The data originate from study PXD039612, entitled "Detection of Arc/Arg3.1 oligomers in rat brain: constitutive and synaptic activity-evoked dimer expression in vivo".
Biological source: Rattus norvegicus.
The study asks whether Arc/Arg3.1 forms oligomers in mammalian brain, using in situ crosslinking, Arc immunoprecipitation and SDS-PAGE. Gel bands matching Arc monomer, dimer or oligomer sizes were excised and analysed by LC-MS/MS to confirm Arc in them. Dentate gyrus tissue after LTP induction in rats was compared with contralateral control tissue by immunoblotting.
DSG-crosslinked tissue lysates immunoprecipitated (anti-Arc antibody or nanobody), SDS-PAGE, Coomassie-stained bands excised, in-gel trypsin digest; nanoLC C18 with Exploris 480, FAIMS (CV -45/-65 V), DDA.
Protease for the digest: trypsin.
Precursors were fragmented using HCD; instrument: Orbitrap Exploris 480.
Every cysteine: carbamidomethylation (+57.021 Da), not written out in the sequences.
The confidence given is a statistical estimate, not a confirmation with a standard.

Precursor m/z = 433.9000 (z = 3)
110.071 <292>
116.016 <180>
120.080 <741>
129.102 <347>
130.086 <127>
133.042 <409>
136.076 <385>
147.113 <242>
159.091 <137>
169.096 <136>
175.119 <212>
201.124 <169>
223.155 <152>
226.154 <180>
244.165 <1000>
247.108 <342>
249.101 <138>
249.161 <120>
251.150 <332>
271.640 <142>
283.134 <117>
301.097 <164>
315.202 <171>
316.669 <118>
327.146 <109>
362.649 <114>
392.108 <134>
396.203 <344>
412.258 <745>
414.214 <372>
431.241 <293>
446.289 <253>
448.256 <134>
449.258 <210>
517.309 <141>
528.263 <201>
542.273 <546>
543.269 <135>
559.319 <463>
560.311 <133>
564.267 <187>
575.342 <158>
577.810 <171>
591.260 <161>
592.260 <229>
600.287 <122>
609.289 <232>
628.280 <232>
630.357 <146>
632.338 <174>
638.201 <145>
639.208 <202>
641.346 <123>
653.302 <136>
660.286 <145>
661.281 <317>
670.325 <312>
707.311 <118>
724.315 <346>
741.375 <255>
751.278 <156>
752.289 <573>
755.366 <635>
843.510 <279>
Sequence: HLYQQAFPAPK [0.99]
Intensity explained: 47%
Taxon: Rattus norvegicus
Neutral mass: 1298.678 Da
Order not shown by the fragments: H1-L2
Interpreted peaks:
imm. H: 110.071
imm. F: 120.080
y1-H2O: 129.102
y1-NH3: 130.086
imm. Y: 136.076
y1: 147.113
internal PA: 169.096
a2: 223.155
y2-H2O: 226.154
y2: 244.165
b2: 251.150
b4++: 271.640
y3: 315.202
b3-H2O: 396.203
y4: 412.258
b3: 414.214
b4: 542.273
y5: 559.319
y6: 630.357
b5-NH3: 653.302
b5: 670.325
b6: 741.375